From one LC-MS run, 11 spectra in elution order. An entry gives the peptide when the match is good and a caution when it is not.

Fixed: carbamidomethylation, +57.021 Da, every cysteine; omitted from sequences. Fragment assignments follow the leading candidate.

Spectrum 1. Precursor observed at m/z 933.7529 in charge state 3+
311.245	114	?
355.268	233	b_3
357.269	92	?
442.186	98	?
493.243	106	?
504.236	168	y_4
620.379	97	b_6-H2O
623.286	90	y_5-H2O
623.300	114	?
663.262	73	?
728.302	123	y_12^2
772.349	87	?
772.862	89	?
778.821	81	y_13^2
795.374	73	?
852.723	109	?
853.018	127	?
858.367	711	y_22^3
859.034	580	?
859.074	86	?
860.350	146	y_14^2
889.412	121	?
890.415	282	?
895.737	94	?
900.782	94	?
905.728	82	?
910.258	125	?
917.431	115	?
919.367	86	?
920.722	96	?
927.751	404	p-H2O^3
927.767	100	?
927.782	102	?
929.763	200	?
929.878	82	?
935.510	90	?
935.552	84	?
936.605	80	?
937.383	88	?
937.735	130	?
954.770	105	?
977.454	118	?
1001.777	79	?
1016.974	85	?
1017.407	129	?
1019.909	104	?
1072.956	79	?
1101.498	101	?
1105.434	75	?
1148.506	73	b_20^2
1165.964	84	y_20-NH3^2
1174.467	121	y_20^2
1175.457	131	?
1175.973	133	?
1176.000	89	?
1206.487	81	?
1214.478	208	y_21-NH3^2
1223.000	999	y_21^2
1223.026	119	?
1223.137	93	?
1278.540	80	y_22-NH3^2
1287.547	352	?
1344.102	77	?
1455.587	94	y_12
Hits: {"LLKPGEEPSEYTD[-18.0106]EEDTKDHNKQD": "10%", "LLKPGEEPSEYTDEED[-18.0106]TKDHNKQD": "10%", "LLKPGEEPSEYTDE[-18.0106]EDTKDHNKQD": "5%", "LLKPGEEPSEYTDEEDTKD[-18.0106]HNKQD": "5%", "something unlisted": "70%"}

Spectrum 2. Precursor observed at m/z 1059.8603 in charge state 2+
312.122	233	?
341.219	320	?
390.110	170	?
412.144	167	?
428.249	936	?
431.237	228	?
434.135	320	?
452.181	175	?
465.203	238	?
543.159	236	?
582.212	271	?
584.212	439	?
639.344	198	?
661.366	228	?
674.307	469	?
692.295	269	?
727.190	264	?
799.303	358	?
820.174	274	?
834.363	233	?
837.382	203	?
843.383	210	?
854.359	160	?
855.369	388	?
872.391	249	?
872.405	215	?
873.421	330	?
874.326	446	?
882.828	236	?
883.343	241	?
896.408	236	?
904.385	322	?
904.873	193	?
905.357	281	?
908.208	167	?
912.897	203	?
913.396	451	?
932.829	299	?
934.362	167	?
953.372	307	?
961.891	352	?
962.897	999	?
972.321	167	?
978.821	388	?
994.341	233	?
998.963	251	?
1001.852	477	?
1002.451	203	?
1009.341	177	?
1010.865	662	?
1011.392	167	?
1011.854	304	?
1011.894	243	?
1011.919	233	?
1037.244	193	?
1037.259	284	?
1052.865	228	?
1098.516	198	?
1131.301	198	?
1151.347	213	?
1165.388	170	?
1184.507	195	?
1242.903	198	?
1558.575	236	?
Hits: no reliable match

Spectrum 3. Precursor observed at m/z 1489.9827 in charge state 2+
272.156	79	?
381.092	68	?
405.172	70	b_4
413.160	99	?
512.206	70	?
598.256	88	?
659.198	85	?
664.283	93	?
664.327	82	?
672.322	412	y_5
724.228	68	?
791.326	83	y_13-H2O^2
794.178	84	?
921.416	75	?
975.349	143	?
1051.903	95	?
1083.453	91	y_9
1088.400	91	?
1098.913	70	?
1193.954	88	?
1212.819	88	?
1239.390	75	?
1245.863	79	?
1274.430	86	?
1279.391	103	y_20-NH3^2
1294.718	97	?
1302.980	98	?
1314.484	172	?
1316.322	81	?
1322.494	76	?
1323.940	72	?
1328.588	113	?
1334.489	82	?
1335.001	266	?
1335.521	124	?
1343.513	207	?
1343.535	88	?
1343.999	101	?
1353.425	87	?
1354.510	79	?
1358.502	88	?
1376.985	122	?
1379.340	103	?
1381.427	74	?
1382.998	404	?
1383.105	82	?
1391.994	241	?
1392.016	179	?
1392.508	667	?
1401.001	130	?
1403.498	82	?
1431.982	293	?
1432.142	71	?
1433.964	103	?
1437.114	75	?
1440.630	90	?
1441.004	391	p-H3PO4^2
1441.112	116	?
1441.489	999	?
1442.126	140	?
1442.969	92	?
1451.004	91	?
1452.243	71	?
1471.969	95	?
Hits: {"AFGES[+79.9663]S[+79.9663]TES[+79.9663]DEEEEEGCGHTHCVR": "15%", "AFGESS[+79.9663]T[+79.9663]ES[+79.9663]DEEEEEGCGHTHCVR": "5%", "AFGES[+79.9663]ST[+79.9663]ES[+79.9663]DEEEEEGCGHTHCVR": "5%", "AFGES[+79.9663]S[+79.9663]T[+79.9663]ESDEEEEEGCGHTHCVR": "5%", "something unlisted": "70%"}

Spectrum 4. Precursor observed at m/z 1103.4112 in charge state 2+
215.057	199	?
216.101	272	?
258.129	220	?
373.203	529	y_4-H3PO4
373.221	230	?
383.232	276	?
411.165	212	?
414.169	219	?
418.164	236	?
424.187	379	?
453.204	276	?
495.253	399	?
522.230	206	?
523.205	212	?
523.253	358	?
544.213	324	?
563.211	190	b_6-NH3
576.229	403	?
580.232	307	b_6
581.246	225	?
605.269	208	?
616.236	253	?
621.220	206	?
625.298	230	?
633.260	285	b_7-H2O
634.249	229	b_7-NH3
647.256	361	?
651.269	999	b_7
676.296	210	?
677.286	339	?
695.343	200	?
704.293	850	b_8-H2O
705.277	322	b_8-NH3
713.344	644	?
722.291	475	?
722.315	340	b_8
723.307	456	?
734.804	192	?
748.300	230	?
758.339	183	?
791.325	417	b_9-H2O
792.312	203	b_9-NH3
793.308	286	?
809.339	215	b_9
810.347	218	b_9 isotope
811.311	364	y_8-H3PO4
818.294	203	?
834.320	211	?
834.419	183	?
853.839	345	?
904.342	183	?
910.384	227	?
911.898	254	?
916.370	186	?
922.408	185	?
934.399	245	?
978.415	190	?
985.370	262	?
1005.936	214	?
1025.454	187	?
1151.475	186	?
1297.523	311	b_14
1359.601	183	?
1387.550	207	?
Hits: {"GGSYSQAASSN[+0.9840]SAQGS[+79.9663]DVSLT[+79.9663]A": "40%", "GGSYSQAASSNSAQGS[+79.9663]DVS[+79.9663]LTA as its M+1 isotope": "30%", "GGSYSQAASSNS[+79.9663]AQGSDVS[+79.9663]LTA as its M+1 isotope": "5%", "something unlisted": "25%"}

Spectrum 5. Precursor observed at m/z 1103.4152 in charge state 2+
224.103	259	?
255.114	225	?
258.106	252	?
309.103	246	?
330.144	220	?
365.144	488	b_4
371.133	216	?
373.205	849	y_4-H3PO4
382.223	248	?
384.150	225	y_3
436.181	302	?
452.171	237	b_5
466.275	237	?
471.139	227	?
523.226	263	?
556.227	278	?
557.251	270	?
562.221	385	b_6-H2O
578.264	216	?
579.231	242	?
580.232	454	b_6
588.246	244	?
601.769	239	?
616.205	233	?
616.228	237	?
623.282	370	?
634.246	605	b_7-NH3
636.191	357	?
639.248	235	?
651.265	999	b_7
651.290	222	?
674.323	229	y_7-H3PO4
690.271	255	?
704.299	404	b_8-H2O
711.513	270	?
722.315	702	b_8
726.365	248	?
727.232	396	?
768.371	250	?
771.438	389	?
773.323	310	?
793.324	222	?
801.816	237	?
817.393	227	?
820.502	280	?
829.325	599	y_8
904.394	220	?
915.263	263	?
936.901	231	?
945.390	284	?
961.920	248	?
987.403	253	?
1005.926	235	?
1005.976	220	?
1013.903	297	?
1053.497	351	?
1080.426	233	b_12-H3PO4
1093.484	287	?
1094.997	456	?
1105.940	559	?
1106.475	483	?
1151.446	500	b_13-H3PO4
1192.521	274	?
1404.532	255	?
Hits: {"GGSYSQAAS[+79.9663]SN[+0.9840]SAQGSDVSLT[+79.9663]A": "30%", "GGSYSQAASSNS[+79.9663]AQGSDVS[+79.9663]LTA as its M+1 isotope": "20%", "GGSYSQAASS[+79.9663]NSAQGSDVS[+79.9663]LTA as its M+1 isotope": "10%", "GGSYSQAASSNS[+79.9663]AQGSDVSLT[+79.9663]A as its M+1 isotope": "10%", "something unlisted": "30%"}

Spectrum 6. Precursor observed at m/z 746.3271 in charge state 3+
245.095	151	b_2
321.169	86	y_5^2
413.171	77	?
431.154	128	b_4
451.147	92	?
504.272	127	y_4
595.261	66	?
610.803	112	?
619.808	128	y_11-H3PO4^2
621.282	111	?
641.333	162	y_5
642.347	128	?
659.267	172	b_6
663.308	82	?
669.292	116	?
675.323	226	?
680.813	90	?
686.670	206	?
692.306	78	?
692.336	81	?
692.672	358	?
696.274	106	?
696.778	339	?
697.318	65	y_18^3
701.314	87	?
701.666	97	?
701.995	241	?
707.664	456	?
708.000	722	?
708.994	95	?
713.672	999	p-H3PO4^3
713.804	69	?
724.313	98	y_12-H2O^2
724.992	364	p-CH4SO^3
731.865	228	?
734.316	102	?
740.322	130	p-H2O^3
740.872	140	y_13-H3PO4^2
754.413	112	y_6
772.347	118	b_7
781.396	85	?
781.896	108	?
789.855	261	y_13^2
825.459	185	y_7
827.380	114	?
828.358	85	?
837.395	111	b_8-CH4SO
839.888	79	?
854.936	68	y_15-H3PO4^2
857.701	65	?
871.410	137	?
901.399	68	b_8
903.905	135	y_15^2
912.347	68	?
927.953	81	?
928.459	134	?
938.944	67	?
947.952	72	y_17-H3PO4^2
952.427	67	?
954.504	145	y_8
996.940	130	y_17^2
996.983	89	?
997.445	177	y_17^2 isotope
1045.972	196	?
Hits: {"M[+15.9949]PGEEVLES[+79.9663]SQEALHVTER": "45%", "M[+15.9949]PGEEVLESS[+79.9663]QEALHVTER": "40%", "MP[+15.9949]GEEVLES[+79.9663]SQEALHVTER": "10%"}

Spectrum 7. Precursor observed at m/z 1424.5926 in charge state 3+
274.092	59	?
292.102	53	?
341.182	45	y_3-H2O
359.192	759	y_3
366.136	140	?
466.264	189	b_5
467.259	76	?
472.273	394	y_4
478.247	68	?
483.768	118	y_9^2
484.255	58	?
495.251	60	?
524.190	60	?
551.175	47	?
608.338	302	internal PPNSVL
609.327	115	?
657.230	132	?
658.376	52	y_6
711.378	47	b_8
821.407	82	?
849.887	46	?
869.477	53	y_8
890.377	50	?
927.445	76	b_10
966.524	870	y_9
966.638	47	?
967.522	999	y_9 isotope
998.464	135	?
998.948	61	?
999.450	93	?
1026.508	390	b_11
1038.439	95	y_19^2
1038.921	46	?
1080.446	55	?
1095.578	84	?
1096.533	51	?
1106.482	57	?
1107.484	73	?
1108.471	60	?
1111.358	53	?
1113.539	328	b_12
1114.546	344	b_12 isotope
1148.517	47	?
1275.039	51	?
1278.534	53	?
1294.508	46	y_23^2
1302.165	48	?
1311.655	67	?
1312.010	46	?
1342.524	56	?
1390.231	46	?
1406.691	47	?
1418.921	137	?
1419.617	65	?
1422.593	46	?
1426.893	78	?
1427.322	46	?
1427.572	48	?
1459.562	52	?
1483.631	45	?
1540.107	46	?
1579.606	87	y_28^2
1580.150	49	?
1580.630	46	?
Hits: {"APTPVSASSEVSPESQEDSET[+79.9663]PAEEDSGS[+79.9663]EQPPNSVLPDK as its M+1 isotope": "30%", "APTPVSASSEVSPESQEDS[+79.9663]ETPAEEDSGS[+79.9663]EQPPNSVLPDK as its M+1 isotope": "20%", "APTPVSASSEVSPES[+79.9663]QEDSETPAEEDSGS[+79.9663]EQPPNSVLPDK as its M+1 isotope": "15%", "something unlisted": "35%"}

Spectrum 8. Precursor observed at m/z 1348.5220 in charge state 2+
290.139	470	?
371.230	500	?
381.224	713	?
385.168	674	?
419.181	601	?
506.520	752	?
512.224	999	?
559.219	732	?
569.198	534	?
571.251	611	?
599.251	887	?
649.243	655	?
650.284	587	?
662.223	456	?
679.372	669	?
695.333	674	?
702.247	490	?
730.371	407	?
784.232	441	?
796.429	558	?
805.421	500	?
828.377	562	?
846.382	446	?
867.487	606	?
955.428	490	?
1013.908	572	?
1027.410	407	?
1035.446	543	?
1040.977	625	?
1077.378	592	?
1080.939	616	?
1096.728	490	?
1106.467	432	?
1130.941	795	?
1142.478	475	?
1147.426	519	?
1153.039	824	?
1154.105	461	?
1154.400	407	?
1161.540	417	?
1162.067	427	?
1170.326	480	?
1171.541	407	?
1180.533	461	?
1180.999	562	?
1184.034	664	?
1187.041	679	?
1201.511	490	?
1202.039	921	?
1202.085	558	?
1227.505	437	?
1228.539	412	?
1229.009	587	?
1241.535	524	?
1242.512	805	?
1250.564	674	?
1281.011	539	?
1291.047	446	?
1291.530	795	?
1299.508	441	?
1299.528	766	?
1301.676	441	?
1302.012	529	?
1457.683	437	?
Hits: not identified

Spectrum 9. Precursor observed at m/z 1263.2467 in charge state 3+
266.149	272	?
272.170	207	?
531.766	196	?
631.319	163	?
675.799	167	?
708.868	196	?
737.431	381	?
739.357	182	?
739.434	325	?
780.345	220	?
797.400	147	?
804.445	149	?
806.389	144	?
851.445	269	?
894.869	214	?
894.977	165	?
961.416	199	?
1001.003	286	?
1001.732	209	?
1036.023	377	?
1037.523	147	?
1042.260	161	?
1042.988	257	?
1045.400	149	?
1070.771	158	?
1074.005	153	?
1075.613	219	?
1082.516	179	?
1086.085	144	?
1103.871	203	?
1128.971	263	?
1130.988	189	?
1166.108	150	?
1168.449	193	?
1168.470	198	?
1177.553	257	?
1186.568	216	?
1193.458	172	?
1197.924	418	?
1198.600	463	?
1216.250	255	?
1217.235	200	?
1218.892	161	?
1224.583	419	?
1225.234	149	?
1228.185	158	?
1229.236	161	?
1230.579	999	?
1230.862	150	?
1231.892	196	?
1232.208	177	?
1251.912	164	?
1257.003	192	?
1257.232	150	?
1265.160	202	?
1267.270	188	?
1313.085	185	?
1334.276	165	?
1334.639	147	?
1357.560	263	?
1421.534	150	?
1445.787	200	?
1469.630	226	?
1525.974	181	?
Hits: not identified

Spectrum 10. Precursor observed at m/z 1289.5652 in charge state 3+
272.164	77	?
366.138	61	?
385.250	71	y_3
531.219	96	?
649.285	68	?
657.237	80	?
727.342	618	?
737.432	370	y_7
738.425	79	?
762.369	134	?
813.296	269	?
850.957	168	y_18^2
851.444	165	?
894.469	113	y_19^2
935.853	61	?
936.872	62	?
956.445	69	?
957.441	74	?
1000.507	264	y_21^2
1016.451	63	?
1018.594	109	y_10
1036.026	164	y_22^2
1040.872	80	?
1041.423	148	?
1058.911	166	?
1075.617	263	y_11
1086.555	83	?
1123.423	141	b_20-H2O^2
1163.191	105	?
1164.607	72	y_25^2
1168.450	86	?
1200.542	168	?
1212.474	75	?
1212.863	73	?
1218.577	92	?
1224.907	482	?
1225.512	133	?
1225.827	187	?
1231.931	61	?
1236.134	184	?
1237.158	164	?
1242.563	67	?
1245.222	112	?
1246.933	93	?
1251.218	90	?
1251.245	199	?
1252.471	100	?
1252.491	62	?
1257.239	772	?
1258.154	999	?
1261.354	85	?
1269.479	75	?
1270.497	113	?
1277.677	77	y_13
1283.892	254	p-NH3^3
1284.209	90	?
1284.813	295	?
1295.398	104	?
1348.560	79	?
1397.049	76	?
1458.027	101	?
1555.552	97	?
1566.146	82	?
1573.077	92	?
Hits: {"T[+79.9663]S[+79.9663]LSSLRS[+79.9663]EHSNGTVAPDSPASPASDGPALPSPAIPR": "10%", "T[+79.9663]S[+79.9663]LS[+79.9663]SLRSEHSNGTVAPDSPASPASDGPALPSPAIPR": "10%", "T[+79.9663]S[+79.9663]LSSLRSEHS[+79.9663]NGTVAPDSPASPASDGPALPSPAIPR": "10%", "T[+79.9663]SLS[+79.9663]SLRS[+79.9663]EHSNGTVAPDSPASPASDGPALPSPAIPR": "10%", "something unlisted": "60%"}

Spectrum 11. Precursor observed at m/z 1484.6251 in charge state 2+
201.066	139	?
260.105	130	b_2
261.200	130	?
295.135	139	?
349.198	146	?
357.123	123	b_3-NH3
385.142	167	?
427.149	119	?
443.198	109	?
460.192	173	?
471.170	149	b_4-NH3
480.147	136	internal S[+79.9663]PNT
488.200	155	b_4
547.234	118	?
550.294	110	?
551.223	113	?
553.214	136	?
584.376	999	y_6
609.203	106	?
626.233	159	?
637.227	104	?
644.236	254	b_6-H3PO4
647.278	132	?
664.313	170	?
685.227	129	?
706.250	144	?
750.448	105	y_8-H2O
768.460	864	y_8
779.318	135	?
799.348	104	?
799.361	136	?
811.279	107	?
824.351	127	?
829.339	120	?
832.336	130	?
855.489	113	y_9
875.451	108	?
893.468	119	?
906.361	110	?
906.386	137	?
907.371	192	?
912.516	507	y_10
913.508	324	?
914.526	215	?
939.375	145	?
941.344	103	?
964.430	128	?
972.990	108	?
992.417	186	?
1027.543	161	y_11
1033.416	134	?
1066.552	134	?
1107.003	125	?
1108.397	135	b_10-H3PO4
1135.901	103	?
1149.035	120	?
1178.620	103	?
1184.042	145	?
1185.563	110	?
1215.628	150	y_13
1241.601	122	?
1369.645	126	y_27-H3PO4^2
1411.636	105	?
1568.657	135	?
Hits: {"MQNNSS[+79.9663]PSIS[+79.9663]PNTSFTSDGSPSPLGGIK as its M+1 isotope": "35%", "MQNNSS[+79.9663]PSISPNTS[+79.9663]FTSDGSPSPLGGIK as its M+1 isotope": "10%", "MQNNSSPSIS[+79.9663]PNTS[+79.9663]FTSDGSPSPLGGIK as its M+1 isotope": "10%", "MQNNSSPS[+79.9663]IS[+79.9663]PNTSFTSDGSPSPLGGIK as its M+1 isotope": "5%", "something unlisted": "40%"}

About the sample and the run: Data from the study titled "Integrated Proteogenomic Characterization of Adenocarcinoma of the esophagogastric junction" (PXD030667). Species sampled: Homo sapiens. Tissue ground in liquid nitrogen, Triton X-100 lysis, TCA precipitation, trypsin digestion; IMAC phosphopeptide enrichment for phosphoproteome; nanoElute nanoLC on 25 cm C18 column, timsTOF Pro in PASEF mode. Protein digestion was performed with trypsin.